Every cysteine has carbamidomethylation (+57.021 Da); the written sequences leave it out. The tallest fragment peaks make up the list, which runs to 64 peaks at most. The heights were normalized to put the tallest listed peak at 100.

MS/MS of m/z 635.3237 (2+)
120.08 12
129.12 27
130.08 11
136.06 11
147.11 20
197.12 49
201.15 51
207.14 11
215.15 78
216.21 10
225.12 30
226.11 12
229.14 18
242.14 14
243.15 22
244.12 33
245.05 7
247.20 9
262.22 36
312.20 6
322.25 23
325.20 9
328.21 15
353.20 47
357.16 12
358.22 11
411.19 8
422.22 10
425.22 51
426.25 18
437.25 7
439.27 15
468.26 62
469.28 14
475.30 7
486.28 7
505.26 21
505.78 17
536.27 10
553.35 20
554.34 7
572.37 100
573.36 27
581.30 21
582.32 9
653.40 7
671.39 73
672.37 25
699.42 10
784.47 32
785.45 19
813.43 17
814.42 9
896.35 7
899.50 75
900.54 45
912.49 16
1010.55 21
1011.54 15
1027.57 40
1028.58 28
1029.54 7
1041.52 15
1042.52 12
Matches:
* ELQDIVFYDK	very high
Modified residues: none
Explained intensity: 64%
Bond coverage: 8 of 9
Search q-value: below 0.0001
Organism: Nitrosopumilus maritimus
Ions assigned:
120.08 12 imm. F
129.12 27 y1-H2O+
130.08 11 ?
136.06 11 imm. Y
147.11 20 y1+
197.12 49 ?
201.15 51 ?
207.14 11 ?
215.15 78 a2+
216.21 10 ?
225.12 30 b2-H2O+
226.11 12 ?
229.14 18 ?
242.14 14 ?
243.15 22 b2+
244.12 33 ?
245.05 7 ?
247.20 9 ?
262.22 36 y2+
312.20 6 ?
322.25 23 ?
325.20 9 ?
328.21 15 ?
353.20 47 b3-H2O+
357.16 12 ?
358.22 11 ?
411.19 8 ?
422.22 10 ?
425.22 51 y3+
426.25 18 y3+ 13C
437.25 7 ?
439.27 15 ?
468.26 62 b4-H2O+
469.28 14 ?
475.30 7 ?
486.28 7 b4+
505.26 21 ?
505.78 17 ?
536.27 10 ?
553.35 20 ?
554.34 7 ?
572.37 100 y4+
573.36 27 y4+ 13C
581.30 21 b5-H2O+
582.32 9 ?
653.40 7 y5-H2O+
671.39 73 y5+
672.37 25 y5+ 13C
699.42 10 ?
784.47 32 y6+
785.45 19 y6+ 13C
813.43 17 ?
814.42 9 ?
896.35 7 ?
899.50 75 y7+
900.54 45 y7+ 13C
912.49 16 ?
1010.55 21 y8-NH3+
1011.54 15 y8-NH3+ 13C
1027.57 40 y8+
1028.58 28 y8+ 13C
1029.54 7 ?
1041.52 15 ?
1042.52 12 ?

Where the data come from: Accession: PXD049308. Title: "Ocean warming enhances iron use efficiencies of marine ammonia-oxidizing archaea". The analysed material came from Nitrosopumilus maritimus SCM1. Mid-exponential cells; proteins extracted by modified bead-beating method, trypsin digested; LC-MS/MS on Dionex nanoLC coupled to Thermo Orbitrap Fusion. The sample: strain: SCM1; material: whole cells; medium: trace metal clean medium with 1 mM ammonia. Protease used: trypsin. Instrument | Orbitrap Fusion. Fragments were measured at unit resolution, so match them within 0.5 m/z.